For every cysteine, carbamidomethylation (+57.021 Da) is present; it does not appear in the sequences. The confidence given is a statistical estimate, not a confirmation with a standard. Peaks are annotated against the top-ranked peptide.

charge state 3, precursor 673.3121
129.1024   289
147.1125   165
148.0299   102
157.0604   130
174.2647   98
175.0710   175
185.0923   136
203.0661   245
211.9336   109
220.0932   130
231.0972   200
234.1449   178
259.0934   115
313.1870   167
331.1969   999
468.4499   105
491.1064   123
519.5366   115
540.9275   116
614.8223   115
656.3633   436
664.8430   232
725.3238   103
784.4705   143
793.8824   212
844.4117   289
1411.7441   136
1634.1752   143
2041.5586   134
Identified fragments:
y1+ +K: 147.1125
y2+ +S: 234.1449
y3+ +P: 331.1969
y6+ +PID: 656.3633
y7+ +K: 784.4705
y12++: 664.8430
y14++ +EE: 793.8824
y15++ +T: 844.4117
b2+ +SD: 203.0661
y1-H2O+: 129.1024
y3-H2O+: 313.1870
a2+: 175.0710
int(PS): 185.0923
int(TE): 231.0972
int(EE): 259.0934
Proposed sequence: SDQTEETGEEQKPIDPSK
Est. probability: 0.99
Modifications: none | Molecular formula: C82H132N22O37 | Error: +1.0 ppm | Matched intensity: 71% | Bonds covered: 9 of 17 | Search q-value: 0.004 | Precursor neutral mass: 2016.914 Da

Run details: Biological source: Trichoplusia ni. Conditions of this sample: strain: High Five cells; material: purified recombinant human UBR4/KCMF1/CALM1 complex with copurified insect proteins; extract: HisTrap affinity and size-exclusion purification. The protease used was trypsin. Acquired on Orbitrap Exploris 480 with HCD.